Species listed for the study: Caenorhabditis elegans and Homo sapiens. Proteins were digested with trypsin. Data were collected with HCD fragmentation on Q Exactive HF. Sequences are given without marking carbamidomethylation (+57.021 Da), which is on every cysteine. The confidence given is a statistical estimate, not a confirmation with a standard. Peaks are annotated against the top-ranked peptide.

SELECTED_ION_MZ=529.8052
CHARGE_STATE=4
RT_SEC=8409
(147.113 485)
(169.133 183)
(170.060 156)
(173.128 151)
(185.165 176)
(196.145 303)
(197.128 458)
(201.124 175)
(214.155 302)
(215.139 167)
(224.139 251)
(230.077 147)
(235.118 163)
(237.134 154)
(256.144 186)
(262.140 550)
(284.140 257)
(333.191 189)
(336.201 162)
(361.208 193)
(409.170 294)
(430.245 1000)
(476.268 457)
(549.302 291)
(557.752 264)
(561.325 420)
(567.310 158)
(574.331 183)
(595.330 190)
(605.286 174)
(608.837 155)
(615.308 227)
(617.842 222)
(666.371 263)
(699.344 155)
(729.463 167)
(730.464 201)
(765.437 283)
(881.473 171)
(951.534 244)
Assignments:
y3 430.245
y1 147.113
internal PV 197.128
y8(2+) 476.268
a2 214.155
y6 765.437
y5 666.371
internal PW 284.140
b2-H2O 224.139
y8 951.534
b11-H2O(2+) 617.842
b16(3+) 595.330
y2 333.191
internal PW-CO 256.144
y10(2+) 574.331
internal PV-CO 169.133
y15(2+) 881.473
internal IT 215.139
internal HP 235.118
internal VVH 336.201
y4 567.310
internal VH 237.134
Likeliest peptide: QLITELRDPVSVVVHPWK (confidence 0.99)
Mods: none; Molecular formula: C98H158N26O26; Explained intensity: 59%; Protein: Low-density lipoprotein receptor-related protein (lrp-1, Q04833); Protein positions: 841-858; Measured neutral mass: 2115.192 Da; Residues the ladder does not order: Q1-I3, T4-D8, P9-V10, S11-V12